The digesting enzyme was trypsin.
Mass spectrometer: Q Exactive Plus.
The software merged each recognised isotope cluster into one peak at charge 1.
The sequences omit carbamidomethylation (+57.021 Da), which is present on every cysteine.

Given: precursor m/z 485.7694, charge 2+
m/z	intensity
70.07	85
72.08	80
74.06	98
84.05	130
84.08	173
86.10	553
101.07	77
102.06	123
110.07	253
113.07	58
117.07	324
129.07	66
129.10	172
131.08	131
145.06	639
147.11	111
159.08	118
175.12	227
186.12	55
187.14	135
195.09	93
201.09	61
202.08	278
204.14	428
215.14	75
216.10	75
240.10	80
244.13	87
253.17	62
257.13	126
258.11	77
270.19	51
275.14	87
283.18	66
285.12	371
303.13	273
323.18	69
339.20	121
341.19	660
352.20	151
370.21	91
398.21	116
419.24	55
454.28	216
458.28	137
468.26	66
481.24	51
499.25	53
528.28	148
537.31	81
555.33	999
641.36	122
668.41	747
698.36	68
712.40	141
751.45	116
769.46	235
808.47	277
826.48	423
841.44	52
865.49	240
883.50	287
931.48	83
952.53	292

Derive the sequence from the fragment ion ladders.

At charge 2+, a precursor m/z of 485.7694 gives a neutral mass of 969.524 Da.

Reading from the C-terminal end, the y series starts at water plus a proton (19.018):
y1 147.11: +128.09 = K
y2 204.14: +57.03 = G
y3 341.19: +137.05 = H
y4 454.28: +113.09 = L/I
y5 555.33: +101.05 = T
y6 668.41: +113.08 = L/I
y7 769.46: +101.05 = T
y8 826.48: +57.02 = G
y9 883.50: +57.02 = G
Going from the last y ion to the whole peptide (MH+): 87.03 = S

From the N-terminus, the b series, with one proton (1.007) as its origin:
b2 145.06: +144.05 = maybe G + S; order not shown
b3 202.08: +57.02 = G
b4 303.13: +101.05 = T

For the matched peptide, SGGTITLHGK, the calculated mass is 969.524 Da. Telling L from I takes more than these masses.

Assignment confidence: 99%
Fragment assignments:
- T immonium, 74.06
- K-NH3 immonium, 84.08
- L/I immonium, 86.10
- H immonium, 110.07
- a2+, 117.07
- y1-H2O+, 129.10
- internal GT-CO, 131.08
- b2+, 145.06
- y1+, 147.11
- internal GT, 159.08
- y2-H2O+, 186.12
- internal TI-CO, 187.14
- internal HG, 195.09
- b3+, 202.08
- y2+, 204.14
- internal TI, 215.14
- internal GGT, 216.10
- a4+, 275.14
- b4-H2O+, 285.12
- b4+, 303.13
- y3-H2O+, 323.18
- y3+, 341.19
- internal TLH, 352.20
- b5-H2O+, 398.21
- y4+, 454.28
- b6-H2O+, 499.25
- y5-H2O+, 537.31
- y5+, 555.33
- y6+, 668.41
- y7-H2O+, 751.45
- y7+, 769.46
- y8-H2O+, 808.47
- y8+, 826.48
- y9-H2O+, 865.49
- y9+, 883.50